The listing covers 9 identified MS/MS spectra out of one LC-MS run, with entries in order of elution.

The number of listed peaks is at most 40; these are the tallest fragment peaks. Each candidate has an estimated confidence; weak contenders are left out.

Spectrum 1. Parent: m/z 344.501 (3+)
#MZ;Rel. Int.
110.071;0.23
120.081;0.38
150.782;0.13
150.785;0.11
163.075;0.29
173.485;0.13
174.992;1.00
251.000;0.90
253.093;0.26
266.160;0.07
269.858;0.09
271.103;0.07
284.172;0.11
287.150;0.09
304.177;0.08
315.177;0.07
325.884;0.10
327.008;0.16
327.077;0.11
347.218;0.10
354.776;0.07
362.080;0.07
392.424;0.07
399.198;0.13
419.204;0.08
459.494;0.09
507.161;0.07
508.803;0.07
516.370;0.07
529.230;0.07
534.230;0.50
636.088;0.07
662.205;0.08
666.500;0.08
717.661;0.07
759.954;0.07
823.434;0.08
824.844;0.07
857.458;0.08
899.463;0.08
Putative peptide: FRDDVDHK (0.99)
Calculated mass: 1030.4832 Da | Share of listed intensity explained: 26% | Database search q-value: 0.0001 | Taxon: Chlamydomonas reinhardtii | Precursor neutral mass: 1030.481 Da | Residues whose order the peaks leave open: F1-R2, H7-K8
Annotation:
m/z 110.071: imm H
m/z 120.081: imm F
m/z 266.160: y2-18
m/z 284.172: y2
m/z 287.150: b2-17
m/z 304.177: b2
m/z 399.198: y3
m/z 419.204: b3
m/z 534.230: b4

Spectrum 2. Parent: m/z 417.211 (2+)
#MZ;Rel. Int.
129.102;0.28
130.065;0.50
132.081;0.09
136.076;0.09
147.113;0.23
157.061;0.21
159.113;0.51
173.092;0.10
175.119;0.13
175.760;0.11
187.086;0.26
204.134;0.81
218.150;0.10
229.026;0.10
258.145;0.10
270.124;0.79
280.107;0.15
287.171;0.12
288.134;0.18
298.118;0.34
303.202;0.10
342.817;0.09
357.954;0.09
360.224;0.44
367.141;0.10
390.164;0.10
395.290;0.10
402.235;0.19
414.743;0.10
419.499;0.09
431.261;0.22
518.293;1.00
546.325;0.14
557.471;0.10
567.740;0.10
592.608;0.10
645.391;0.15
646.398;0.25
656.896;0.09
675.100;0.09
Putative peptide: EWSAGVGK (0.99)
Calculated mass: 832.4079 Da | Share of listed intensity explained: 41% | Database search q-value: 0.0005 | Taxon: Chlamydomonas reinhardtii | Precursor neutral mass: 832.407 Da | Residues whose order the peaks leave open: E1-W2
Annotation:
m/z 129.102: y1-18
m/z 147.113: y1
m/z 204.134: y2
m/z 288.134: a2
m/z 298.118: b2-18
m/z 303.202: y3
m/z 360.224: y4
m/z 431.261: y5
m/z 518.293: y6

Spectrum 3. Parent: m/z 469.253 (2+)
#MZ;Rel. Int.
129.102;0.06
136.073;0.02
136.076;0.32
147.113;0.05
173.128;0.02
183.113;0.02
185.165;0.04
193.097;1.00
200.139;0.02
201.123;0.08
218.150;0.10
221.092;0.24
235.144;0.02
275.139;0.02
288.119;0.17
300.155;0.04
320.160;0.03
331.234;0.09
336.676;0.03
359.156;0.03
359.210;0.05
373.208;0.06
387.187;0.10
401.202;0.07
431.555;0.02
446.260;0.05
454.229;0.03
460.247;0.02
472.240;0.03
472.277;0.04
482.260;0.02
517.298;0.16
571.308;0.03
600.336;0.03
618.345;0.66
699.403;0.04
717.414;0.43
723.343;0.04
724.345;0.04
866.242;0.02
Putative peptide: GYVTADIAK (0.99)
Calculated mass: 936.4916 Da | Share of listed intensity explained: 87% | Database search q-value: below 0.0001 | Precursor neutral mass: 936.491 Da | Residues whose order the peaks leave open: G1-Y2
Annotation:
m/z 129.102: y1-18
m/z 136.076: imm Y
m/z 147.113: y1
m/z 193.097: a2
m/z 200.139: y2-18
m/z 201.123: y2-17
m/z 218.150: y2
m/z 221.092: b2
m/z 288.119: TAD internal
m/z 300.155: ADI internal
m/z 320.160: b3
m/z 331.234: y3
m/z 359.210: y7^2
m/z 387.187: VTAD internal
m/z 401.202: TADI internal
m/z 446.260: y4
m/z 460.247: precursor-18^2
m/z 517.298: y5
m/z 600.336: y6-18
m/z 618.345: y6
m/z 699.403: y7-18
m/z 717.414: y7

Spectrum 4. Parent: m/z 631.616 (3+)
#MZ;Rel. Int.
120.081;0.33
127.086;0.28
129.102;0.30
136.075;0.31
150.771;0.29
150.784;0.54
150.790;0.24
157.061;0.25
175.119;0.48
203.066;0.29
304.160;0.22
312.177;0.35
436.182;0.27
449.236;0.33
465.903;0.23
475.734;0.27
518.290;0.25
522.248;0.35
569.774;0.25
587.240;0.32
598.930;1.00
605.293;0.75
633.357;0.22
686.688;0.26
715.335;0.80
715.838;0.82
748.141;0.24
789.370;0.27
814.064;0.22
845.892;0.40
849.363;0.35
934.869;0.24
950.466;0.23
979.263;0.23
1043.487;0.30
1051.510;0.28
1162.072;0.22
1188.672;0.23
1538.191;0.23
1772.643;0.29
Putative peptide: SDGGFGYASTDMAALHHR (0.99)
Calculated mass: 1891.8271 Da | Share of listed intensity explained: 45% | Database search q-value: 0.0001 | Taxon: Chlamydomonas reinhardtii | Precursor neutral mass: 1891.826 Da | Residues whose order the peaks leave open: S1-D2, G3-F5, G6-Y7, D11-A13, A14-L15
Annotation:
m/z 120.081: imm F
m/z 136.075: imm Y
m/z 175.119: y1
m/z 203.066: b2
m/z 312.177: y2
m/z 449.236: y3
m/z 475.734: y8^2
m/z 569.774: y10^2
m/z 605.293: y11^2
m/z 633.357: y5
m/z 715.335: y13^2
m/z 715.838: y13^2 13C
m/z 845.892: y16^2
m/z 950.466: y8
m/z 1051.510: y9

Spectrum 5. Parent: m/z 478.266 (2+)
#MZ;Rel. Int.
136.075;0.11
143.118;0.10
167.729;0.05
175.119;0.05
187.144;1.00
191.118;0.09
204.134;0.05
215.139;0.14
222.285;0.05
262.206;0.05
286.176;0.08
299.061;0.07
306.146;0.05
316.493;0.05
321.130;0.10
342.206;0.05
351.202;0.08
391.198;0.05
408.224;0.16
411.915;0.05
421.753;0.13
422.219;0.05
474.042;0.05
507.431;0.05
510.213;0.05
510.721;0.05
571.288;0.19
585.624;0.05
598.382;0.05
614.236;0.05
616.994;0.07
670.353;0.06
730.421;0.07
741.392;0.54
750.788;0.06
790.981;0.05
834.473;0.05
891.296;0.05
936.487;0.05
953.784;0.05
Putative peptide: TIAVYGFGK (0.99)
Calculated mass: 954.5175 Da | Share of listed intensity explained: 59% | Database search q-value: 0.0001 | Taxon: Chlamydomonas reinhardtii | Precursor neutral mass: 954.517 Da | Residues whose order the peaks leave open: T1-I2, G8-K9
Annotation:
m/z 136.075: imm Y
m/z 187.144: a2
m/z 204.134: y2
m/z 215.139: b2
m/z 286.176: b3
m/z 351.202: y3
m/z 391.198: y4-17
m/z 408.224: y4
m/z 571.288: y5
m/z 670.353: y6
m/z 741.392: y7

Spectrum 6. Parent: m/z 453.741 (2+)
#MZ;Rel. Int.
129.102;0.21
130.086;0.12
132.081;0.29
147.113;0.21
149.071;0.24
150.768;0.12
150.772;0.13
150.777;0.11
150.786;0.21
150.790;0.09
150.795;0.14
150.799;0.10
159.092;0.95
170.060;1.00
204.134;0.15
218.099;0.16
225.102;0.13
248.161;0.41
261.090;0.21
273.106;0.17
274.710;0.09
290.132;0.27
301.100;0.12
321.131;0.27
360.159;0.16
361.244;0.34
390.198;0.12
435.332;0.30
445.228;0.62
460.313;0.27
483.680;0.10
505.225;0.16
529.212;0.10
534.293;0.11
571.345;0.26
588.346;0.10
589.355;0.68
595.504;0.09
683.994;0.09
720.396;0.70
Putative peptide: WMEVLTK (0.99)
Calculated mass: 905.4681 Da | Share of listed intensity explained: 54% | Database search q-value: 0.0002 | Taxon: Chlamydomonas reinhardtii | Precursor neutral mass: 905.467 Da | Residues whose order the peaks leave open: none
Annotation:
m/z 129.102: y1-18
m/z 130.086: y1-17
m/z 147.113: y1
m/z 159.092: imm W
m/z 248.161: y2
m/z 261.090: ME internal
m/z 290.132: a2
m/z 360.159: MEV internal
m/z 361.244: y3
m/z 445.228: precursor-17^2
m/z 460.313: y4
m/z 571.345: y5-18
m/z 589.355: y5
m/z 720.396: y6

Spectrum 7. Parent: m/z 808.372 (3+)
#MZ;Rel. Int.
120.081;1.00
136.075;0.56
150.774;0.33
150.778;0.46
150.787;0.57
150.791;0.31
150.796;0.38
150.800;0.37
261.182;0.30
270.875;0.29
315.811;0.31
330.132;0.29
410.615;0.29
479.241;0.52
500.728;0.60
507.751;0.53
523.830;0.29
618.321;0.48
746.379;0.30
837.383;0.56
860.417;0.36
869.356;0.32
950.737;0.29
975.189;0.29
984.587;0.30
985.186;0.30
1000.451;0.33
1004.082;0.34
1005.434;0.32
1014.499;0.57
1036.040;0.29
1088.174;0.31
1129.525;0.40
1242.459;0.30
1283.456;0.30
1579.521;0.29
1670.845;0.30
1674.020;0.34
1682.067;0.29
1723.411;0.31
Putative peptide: LDSHAQANYFFDGPNQELNSR (0.90)
Calculated mass: 2422.0938 Da | Share of listed intensity explained: 41% | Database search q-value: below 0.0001 | Taxon: Chlamydomonas reinhardtii | Precursor neutral mass: 2422.094 Da | Residues whose order the peaks leave open: L1-N8, E17-R21
Annotation:
m/z 120.081: imm F
m/z 136.075: imm Y
m/z 479.241: y8^2
m/z 500.728: b9^2
m/z 507.751: y9^2
m/z 618.321: y5
m/z 746.379: y6
m/z 837.383: b8
m/z 860.417: y7
m/z 1000.451: b9
m/z 1014.499: y9
m/z 1129.525: y10

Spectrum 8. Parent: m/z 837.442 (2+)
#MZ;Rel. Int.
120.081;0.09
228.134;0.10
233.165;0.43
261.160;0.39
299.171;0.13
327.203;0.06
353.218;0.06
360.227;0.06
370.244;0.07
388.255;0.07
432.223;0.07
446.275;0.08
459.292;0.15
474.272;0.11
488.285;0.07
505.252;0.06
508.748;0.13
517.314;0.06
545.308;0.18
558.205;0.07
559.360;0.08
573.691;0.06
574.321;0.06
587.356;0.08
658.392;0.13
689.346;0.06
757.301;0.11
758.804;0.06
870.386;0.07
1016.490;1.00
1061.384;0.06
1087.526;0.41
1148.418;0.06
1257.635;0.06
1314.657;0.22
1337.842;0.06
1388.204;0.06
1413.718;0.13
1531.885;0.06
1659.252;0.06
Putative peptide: IFVGGLAPETDDAQLK (0.99)
Calculated mass: 1672.8672 Da | Share of listed intensity explained: 79% | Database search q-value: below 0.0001 | Taxon: Chlamydomonas reinhardtii | Precursor neutral mass: 1672.869 Da | Residues whose order the peaks leave open: I1-F2, P8-T10, Q14-K16
Annotation:
m/z 120.081: imm F
m/z 228.134: GGL internal
m/z 233.165: a2
m/z 261.160: b2
m/z 299.171: GGLA internal
m/z 327.203: VGGL internal
m/z 360.227: b3
m/z 370.244: y3-18
m/z 388.255: y3
m/z 446.275: a5
m/z 459.292: y4
m/z 474.272: b5
m/z 508.748: y9^2
m/z 558.205: PETDD internal
m/z 559.360: a6
m/z 574.321: y5
m/z 587.356: b6
m/z 658.392: b7
m/z 689.346: y6
m/z 1016.490: y9
m/z 1087.526: y10
m/z 1257.635: y12
m/z 1314.657: y13
m/z 1413.718: y14

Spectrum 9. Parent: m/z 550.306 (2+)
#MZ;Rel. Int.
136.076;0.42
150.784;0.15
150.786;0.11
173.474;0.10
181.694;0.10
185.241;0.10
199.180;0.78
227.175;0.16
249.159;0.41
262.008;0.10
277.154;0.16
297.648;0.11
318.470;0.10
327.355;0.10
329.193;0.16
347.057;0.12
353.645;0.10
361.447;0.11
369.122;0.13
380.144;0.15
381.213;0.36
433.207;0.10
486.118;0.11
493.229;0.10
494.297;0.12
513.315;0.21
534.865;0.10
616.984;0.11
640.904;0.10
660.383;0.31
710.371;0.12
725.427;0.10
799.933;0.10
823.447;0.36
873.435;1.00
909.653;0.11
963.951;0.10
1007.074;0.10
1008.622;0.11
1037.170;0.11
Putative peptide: LIYTDIFSK (0.99)
Calculated mass: 1098.5961 Da | Share of listed intensity explained: 43% | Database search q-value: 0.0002 | Taxon: Chlamydomonas reinhardtii | Precursor neutral mass: 1098.597 Da | Residues whose order the peaks leave open: T4-D5, F7-K9
Annotation:
m/z 136.076: imm Y
m/z 199.180: a2
m/z 227.175: b2
m/z 380.144: YTD internal
m/z 381.213: y3
m/z 493.229: IYTD internal
m/z 494.297: y4
m/z 710.371: y6
m/z 873.435: y7
Looks chimeric with: LYYFAIPGR (2+, m/z 550.30): b2 277.154, y3 329.193, y5 513.315, y6 660.383, y7 823.447

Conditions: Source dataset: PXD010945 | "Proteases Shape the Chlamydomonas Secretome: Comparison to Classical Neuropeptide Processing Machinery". Sample: Chlamydomonas reinhardtii. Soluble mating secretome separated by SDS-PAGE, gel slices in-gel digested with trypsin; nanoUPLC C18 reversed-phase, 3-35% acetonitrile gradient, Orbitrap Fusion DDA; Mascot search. Conditions of this sample: material: soluble secretome of mating gametes; extract: SDS-PAGE gel slice, tryptic digest. Digestion protease: trypsin. Source instrument: Orbitrap Fusion.